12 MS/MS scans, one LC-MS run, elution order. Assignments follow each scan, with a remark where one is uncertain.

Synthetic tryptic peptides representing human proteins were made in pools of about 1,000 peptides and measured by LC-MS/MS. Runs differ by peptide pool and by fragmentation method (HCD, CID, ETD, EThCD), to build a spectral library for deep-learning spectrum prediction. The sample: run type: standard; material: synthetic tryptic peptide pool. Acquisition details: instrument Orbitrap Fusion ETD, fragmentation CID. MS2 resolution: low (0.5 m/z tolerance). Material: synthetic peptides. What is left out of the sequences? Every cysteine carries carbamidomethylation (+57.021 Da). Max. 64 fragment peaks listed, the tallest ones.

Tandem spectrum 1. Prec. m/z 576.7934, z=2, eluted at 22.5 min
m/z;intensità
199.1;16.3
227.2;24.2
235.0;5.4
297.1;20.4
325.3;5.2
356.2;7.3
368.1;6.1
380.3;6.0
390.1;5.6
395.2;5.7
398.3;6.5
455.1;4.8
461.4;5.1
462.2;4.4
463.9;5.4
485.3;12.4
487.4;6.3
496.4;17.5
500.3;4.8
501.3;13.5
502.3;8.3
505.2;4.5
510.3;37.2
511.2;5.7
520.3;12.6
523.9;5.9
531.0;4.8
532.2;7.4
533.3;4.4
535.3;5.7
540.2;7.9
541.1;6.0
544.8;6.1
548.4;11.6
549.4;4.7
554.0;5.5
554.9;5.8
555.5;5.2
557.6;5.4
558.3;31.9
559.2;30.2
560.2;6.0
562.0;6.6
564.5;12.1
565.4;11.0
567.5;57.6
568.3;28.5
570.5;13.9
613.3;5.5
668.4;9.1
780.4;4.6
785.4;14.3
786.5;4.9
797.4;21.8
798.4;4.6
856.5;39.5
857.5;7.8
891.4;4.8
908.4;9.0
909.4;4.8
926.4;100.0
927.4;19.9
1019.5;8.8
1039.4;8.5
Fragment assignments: y2 +YD 297.1 | y3 +A 368.1 | y5 +TA 540.2 | y6 +K 668.4 | y7 +E 797.4 | y8 +E 926.4 | y9 +L 1039.4 | y9 2+ 520.3 | b2 +IL 227.2 | b3 +E 356.2 | b4 +E 485.3 | b5 +K 613.3 | b7 +TA 785.4 | b8 +A 856.5 | b9 +Y 1019.5 | b9 2+ 510.3 | y7-NH3 780.4 | y8-H2O 908.4 | a2 199.1 | precursor-H2O 2+ 567.5 | b7 iso1 786.5 | y7 iso1 798.4 | b8 iso1 857.5 | y8 iso1 927.4
Likeliest peptide: ILEEKTAAYD
Estimated probability: 99%
Chemical formula: C51H81N11O19
Precursor error: +1.1 ppm
Observed mass: 1151.572 Da
Order not shown by the fragments: T6-A7

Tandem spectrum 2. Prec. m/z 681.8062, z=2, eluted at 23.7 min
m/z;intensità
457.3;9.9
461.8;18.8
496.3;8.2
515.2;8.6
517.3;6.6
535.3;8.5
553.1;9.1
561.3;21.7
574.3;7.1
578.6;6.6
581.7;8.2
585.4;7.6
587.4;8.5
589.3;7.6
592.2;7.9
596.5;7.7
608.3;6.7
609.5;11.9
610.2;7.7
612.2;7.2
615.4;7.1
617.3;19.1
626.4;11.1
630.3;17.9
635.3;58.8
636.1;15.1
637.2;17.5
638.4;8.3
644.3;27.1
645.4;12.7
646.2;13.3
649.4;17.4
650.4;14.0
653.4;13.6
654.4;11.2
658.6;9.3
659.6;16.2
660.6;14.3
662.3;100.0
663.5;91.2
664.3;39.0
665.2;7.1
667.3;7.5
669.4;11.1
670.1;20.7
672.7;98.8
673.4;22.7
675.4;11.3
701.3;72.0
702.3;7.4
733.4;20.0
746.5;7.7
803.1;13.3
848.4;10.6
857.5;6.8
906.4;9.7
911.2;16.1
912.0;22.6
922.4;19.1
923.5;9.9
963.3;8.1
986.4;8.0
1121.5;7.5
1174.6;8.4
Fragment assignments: y7 662.3 | y8 +A 733.4 | y9 +D 848.4 | y10 +D 963.3 | b5 515.2 | b6 +D 630.3 | b7 +A 701.3 | b10 +PST 986.4 | b12 +ST 1174.6 | y7-H2O 644.3 | b6-H2O 612.2 | a9 857.5 | precursor-H2O 2+ 672.7 | y7-H2O iso1 645.4 | b7 iso1 702.3
Likeliest peptide: AQEADDAPSTSTLG
Estimated probability: 90%
Chemical formula: C54H87N15O26
Precursor error: +2.3 ppm
Observed mass: 1361.598 Da
Order not shown by the fragments: A1-A4, P8-T10, S11-T12, L13-G14

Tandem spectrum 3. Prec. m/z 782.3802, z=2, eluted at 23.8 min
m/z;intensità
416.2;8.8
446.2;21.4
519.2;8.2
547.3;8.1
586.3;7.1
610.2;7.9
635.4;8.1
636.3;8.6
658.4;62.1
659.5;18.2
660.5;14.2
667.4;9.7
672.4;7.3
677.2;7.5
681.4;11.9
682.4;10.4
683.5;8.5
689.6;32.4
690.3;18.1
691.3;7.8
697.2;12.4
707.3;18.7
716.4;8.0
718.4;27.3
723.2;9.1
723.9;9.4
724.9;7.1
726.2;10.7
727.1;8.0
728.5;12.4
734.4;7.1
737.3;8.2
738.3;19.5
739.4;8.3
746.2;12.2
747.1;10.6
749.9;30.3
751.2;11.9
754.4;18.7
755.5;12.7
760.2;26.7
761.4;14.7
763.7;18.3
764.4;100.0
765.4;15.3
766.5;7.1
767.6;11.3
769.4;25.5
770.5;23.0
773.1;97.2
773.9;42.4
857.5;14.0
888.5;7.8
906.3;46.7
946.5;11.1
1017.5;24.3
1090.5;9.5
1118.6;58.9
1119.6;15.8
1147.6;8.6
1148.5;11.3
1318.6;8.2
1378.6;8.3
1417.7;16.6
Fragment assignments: y6 658.4 | y8 +AQ 857.5 | y9 +C 1017.5 | y10 +T 1118.6 | y13 2+ +M[+15.9949]AV 718.4 | b5 446.2 | b6 +T 547.3 | b7 +C 707.3 | b9 +AQ 906.3 | b13 1318.6 | b14 +V 1417.7 | y7-NH3 769.4 | b8-H2O 760.2 | b9-H2O 888.5 | a6 519.2 | precursor-H2O 2+ 773.1 | y6 iso1 659.5 | b8-H2O iso1 761.4 | y10 iso1 1119.6
Likeliest peptide: GAM[+15.9949]AVTCAQPTDVVK
Estimated probability: 99%
Chemical formula: C64H110N18O23S2
Precursor error: +1.7 ppm
Observed mass: 1562.746 Da
Order not shown by the fragments: G1-A2, M3-V5, A8-Q9, P10-V13

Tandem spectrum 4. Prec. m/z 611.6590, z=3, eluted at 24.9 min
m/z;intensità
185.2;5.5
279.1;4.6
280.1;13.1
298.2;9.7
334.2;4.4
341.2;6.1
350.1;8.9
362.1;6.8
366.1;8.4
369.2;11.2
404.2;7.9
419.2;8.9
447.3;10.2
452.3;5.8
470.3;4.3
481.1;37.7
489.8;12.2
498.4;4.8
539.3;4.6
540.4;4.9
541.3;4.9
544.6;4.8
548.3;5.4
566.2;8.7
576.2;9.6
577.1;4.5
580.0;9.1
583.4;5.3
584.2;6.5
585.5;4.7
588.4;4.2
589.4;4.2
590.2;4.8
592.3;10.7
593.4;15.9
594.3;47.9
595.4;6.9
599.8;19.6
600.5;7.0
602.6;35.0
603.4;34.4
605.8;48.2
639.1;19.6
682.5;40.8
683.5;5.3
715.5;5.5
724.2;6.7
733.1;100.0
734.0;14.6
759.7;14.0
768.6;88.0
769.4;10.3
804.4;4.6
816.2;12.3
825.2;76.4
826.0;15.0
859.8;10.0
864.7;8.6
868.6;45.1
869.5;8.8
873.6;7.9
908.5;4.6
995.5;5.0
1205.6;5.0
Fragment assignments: y12 2+ 682.5 | y13 2+ +T 733.1 | y14 2+ +A 768.6 | y15 2+ +L 825.2 | b2 +AL 185.2 | b3 +L 298.2 | b4 +A 369.2 | b5 +T 470.3 | b10 995.5 | b10 2+ 498.4 | y5-H2O 594.3 | y11-H2O 2+ 599.8 | y15-H2O 2+ 816.2 | b3-H2O 280.1 | b5-H2O 452.3 | b12-H2O 2+ 602.6 | a4 341.2 | a6 589.4 | y14-H2O 2+ or y14-NH3 2+ 759.7 | precursor-H2O 3+ 605.8 | y5-H2O iso1 595.4
Likeliest peptide: ALLATFGSSFLISACFK
Estimated probability: 85%
Runners-up: ALIKISQNKYALSCSH, probability 5%
The fragments do not clearly separate these candidates.
Chemical formula: C86H133N19O23S
Precursor error: +0.5 ppm
Observed mass: 1831.955 Da
Order not shown by the fragments: A1-L2, F6-F10, L11-K17

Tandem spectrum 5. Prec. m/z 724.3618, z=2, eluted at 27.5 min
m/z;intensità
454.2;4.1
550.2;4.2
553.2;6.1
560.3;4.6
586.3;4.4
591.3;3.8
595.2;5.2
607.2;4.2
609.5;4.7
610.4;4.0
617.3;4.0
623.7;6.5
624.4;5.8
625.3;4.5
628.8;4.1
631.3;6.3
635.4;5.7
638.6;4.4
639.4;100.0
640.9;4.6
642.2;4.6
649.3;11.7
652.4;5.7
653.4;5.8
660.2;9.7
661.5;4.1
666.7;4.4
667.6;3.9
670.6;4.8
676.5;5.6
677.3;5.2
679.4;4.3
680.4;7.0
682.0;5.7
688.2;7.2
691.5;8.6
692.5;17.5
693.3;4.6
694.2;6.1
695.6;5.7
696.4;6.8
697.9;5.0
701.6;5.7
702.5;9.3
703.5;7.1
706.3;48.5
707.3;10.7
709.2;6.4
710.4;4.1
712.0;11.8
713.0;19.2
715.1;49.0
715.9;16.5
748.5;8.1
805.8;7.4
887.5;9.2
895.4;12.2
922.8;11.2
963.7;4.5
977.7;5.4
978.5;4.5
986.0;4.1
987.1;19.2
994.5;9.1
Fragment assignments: y7 691.5 | y9 +GM[+15.9949] 895.4 | y10 +V 994.5 | y13 2+ +PGE 639.4 | b5 454.2 | precursor-H2O 2+ 715.1
Likeliest peptide: GLPGEVGM[+15.9949]TGSIGEK
Estimated probability: 98%
Chemical formula: C60H102N16O23S
Precursor error: +4.6 ppm
Observed mass: 1446.709 Da
Order not shown by the fragments: G1-L2, P3-E5, G7-M8, T9-K15

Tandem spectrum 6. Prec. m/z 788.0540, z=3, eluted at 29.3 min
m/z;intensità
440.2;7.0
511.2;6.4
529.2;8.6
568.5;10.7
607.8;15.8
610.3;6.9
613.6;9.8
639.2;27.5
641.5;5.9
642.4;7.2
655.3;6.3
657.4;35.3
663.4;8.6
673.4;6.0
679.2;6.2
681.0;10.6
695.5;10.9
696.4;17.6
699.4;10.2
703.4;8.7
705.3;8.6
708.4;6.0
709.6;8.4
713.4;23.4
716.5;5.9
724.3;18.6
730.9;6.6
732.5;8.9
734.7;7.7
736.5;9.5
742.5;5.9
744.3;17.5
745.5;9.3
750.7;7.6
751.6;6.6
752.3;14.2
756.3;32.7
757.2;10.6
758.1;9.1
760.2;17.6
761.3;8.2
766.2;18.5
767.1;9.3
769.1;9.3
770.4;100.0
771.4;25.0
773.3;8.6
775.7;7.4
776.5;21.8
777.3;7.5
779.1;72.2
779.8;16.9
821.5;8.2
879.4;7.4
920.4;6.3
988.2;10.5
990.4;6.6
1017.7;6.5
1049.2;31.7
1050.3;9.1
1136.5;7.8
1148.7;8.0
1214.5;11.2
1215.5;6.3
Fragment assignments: y6 705.3 | y8 +SS 879.4 | y8 2+ 440.2 | y11 +PTH 1214.5 | y11 2+ 607.8 | b6 708.4 | b7 +L 821.5 | b8 +V 920.4 | b10 +VE 1148.7 | b13 2+ +PTH 742.5 | y12-H2O 2+ 663.4 | y11 iso1 1215.5
Likeliest peptide: QVHETLLVVEPTHSSPEGSCR
Estimated probability: 75%
Observed mass: 2361.140 Da

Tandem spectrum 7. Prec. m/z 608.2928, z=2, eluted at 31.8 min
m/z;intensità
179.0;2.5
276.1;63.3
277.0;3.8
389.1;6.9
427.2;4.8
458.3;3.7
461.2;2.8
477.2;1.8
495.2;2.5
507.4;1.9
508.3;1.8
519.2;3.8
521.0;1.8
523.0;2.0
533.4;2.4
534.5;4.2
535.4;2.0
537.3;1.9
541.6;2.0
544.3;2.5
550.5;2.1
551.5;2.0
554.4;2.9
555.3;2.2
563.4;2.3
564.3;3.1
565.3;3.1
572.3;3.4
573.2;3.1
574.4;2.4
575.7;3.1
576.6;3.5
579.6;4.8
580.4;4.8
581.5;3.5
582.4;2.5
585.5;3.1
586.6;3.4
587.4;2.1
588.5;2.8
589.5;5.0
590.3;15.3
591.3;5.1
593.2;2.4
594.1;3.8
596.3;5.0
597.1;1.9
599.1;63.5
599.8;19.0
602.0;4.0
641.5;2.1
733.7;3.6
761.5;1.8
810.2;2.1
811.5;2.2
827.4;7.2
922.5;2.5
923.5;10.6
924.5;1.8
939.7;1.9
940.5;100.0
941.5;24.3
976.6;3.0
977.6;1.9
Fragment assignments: y1 +C 179.0 | y2 +P 276.1 | y3 +L 389.1 | b8 827.4 | b9 +L 940.5 | b5-H2O 564.3 | b9-H2O 922.5 | b9-NH3 923.5 | precursor-H2O 2+ 599.1 | b9-NH3 iso1 924.5 | b9 iso1 941.5
Likeliest peptide: SFHPLASSLPC
Estimated probability: 85%
Chemical formula: C54H82N14O16S
Precursor error: -3.6 ppm
Observed mass: 1214.571 Da
Order not shown by the fragments: S1-S8

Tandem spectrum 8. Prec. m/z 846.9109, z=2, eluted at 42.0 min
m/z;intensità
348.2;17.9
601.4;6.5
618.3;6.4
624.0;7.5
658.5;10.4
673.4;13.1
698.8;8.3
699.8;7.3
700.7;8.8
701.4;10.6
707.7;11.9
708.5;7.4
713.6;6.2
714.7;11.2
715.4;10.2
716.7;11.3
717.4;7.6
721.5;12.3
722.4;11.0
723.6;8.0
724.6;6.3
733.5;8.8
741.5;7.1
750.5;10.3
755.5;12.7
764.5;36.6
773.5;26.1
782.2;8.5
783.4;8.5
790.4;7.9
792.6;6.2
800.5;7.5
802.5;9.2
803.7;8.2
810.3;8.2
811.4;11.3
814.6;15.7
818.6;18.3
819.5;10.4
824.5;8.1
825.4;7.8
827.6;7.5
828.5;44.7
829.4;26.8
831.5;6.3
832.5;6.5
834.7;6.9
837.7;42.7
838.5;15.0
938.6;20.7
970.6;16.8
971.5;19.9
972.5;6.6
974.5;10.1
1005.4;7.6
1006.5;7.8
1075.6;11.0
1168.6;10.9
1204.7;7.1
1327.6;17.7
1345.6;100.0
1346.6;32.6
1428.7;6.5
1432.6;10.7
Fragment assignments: y7 811.4 | y8 +Y 974.5 | y9 +T 1075.6 | y10 +E 1204.7 | b5 618.3 | b10 2+ 624.0 | b11 +V 1345.6 | b11 2+ 673.4 | b12 +S 1432.6 | b6-H2O 701.4 | b11-H2O 1327.6 | b13-H2O 2+ 764.5 | y3 or a3 348.2 | b13 2+ or y13-H2O 2+ 773.5 | precursor-H2O 2+ 837.7 | b11 iso1 1346.6
Likeliest peptide: EVM[+15.9949]LETYNHLVSLE
Estimated probability: 99%
Chemical formula: C74H117N17O26S
Precursor error: -0.2 ppm
Observed mass: 1691.807 Da
Order not shown by the fragments: E1-L4, N8-L10, L13-E14

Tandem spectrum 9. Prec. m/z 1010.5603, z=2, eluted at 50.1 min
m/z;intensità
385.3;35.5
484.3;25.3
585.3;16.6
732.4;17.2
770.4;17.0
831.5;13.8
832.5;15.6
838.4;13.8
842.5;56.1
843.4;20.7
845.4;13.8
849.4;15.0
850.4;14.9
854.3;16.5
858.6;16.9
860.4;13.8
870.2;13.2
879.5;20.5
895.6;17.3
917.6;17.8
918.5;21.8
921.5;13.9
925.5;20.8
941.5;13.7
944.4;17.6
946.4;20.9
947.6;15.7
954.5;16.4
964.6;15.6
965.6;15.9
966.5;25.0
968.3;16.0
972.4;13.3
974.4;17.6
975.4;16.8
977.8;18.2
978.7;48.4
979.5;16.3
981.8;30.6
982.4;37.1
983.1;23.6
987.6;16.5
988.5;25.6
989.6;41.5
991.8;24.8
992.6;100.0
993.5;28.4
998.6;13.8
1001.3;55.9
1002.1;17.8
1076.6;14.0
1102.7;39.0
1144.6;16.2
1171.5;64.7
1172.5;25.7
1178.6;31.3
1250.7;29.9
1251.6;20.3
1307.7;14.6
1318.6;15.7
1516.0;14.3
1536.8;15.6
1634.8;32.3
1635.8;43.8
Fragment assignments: y8 842.5 | y9 +M[+15.9949] 989.6 | y10 +L 1102.7 | y14 1516.0 | b8 918.5 | b10 +LM[+15.9949] 1178.6 | precursor-H2O 2+ 1001.3 | y8 iso1 843.4
Likeliest peptide: YLVEGEQVLM[+15.9949]PITSIALK
Estimated probability: 55%
Observed mass: 2019.106 Da

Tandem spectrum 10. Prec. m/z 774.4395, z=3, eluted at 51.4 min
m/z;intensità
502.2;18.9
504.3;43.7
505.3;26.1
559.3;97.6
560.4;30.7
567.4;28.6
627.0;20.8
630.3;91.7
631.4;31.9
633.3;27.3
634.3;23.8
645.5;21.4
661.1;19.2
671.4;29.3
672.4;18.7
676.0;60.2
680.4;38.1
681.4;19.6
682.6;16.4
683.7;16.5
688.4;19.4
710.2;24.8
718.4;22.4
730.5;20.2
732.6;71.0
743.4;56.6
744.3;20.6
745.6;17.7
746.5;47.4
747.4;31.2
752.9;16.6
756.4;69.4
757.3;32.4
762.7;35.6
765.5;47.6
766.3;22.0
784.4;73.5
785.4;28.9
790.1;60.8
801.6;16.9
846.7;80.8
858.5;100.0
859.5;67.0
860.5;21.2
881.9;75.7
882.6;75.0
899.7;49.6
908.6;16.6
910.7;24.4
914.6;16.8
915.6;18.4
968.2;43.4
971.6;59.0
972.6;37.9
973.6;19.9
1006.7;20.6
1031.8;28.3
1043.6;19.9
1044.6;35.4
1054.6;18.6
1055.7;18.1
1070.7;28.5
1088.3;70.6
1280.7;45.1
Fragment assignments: y4 502.2 | y5 +G 559.3 | y6 +A 630.3 | y7 +L 743.4 | y8 +D 858.5 | y9 +L 971.6 | y10 +V 1070.7 | y16 2+ 899.7 | y17 2+ +H 968.2 | y18 3+ +L 683.7 | b5 671.4 | b6 +L 784.4 | b11 2+ 676.0 | b12 2+ +L 732.6 | b13 2+ +D 790.1 | b14 2+ +L 846.7 | b15 2+ +A 881.9 | b16 2+ +G 910.7 | b18 2+ +NQ 1031.8 | b18 3+ 688.4 | b19 2+ +L 1088.3 | y5 iso1 560.4 | y6 iso1 631.4 | y7 iso1 744.3 | b6 iso1 785.4 | y8 iso1 859.5 | y9 iso1 972.6
Likeliest peptide: WSLHFLPKLEVLDLAGNQLK
Estimated probability: 99%
Chemical formula: C110H173N27O28
Precursor error: +1.0 ppm
Observed mass: 2320.297 Da
Order not shown by the fragments: W1-S2, P7-E10, N17-Q18

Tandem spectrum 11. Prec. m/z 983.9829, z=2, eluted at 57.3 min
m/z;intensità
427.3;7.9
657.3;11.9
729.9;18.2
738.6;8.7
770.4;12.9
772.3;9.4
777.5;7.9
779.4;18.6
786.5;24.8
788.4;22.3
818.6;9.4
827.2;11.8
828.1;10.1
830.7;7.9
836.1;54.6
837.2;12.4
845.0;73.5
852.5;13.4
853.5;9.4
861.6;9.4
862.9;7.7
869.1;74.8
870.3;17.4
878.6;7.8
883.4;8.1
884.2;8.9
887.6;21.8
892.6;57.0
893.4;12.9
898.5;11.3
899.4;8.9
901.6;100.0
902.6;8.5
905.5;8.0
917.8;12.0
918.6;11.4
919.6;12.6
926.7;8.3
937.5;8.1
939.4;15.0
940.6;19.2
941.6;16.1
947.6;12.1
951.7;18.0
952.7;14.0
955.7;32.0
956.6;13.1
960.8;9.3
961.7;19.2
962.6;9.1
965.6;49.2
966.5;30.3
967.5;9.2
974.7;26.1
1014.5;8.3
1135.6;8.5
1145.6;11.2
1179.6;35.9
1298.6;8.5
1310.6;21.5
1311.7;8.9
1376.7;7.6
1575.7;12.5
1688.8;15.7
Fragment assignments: y9 1179.6 | y10 +M 1310.6 | y14 2+ 869.1 | b6 657.3 | b7 +M 788.4 | b10 +PHI 1135.6 | b11 +Y 1298.6 | b13 +NY 1575.7 | b14 +L 1688.8 | b14 2+ 845.0 | b15 2+ +I 901.6 | b7-H2O 770.4 | b14-H2O 2+ 836.1 | y10 iso1 1311.7
Likeliest peptide: TEPSEIMPHIYNYLIF
Estimated probability: 99%
Chemical formula: C93H135N19O26S
Precursor error: -1.7 ppm
Observed mass: 1965.951 Da
Order not shown by the fragments: T1-E2, P3-I6, P8-I10, N12-Y13

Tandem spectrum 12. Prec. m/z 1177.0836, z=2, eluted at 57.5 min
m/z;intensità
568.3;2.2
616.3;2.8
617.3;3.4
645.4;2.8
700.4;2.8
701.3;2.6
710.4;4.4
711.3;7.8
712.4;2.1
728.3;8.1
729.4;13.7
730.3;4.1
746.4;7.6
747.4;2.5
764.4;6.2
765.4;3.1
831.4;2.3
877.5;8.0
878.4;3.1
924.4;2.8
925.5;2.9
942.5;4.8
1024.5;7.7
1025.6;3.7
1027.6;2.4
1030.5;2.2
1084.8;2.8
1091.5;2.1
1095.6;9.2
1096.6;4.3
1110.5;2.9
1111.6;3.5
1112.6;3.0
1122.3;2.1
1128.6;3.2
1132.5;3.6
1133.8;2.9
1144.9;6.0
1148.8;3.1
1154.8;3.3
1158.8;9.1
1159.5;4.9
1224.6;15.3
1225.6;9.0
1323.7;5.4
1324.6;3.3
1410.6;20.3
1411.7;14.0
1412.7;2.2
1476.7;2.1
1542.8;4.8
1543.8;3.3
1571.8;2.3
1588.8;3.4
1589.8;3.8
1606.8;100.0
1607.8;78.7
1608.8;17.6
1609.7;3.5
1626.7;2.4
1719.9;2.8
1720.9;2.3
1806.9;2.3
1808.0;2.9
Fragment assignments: y6 617.3 | y7 +M[+15.9949] 764.4 | y8 +L 877.5 | y9 +F 1024.5 | y10 +A 1095.6 | y11 +E 1224.6 | y12 +V 1323.7 | y13 +S 1410.6 | y15 +PV 1606.8 | y16 +I 1719.9 | y17 +S 1806.9 | y19 2+ +SC 1027.6 | b9 942.5 | b11 +SV 1128.6 | y15-NH3 1589.8 | b6-NH3 616.3 | b7-H2O 728.3 | b7-NH3 729.4 | b9-H2O 924.4 | b9-NH3 925.5 | b11-H2O 1110.5 | b11-NH3 1111.6 | b15-NH3 1571.8 | b7-NH3 iso1 730.3 | y7 iso1 765.4 | y8 iso1 878.4 | y9 iso1 1025.6 | y10 iso1 1096.6 | b11-NH3 iso1 1112.6 | y11 iso1 1225.6 | y12 iso1 1324.6 | y13 iso1 1411.7 | y15 iso1 1607.8 | y16 iso1 1720.9 | y17 iso1 1808.0
Likeliest peptide: ALNSCSIPVSVEAFLM[+15.9949]QASGVR isolated at M+1
Estimated probability: 55%
Runners-up: ALN[+0.9840]SCSIPVSVEAFLM[+15.9949]QASGVR, probability 25%
Observed mass: 2352.153 Da (M+1 peak)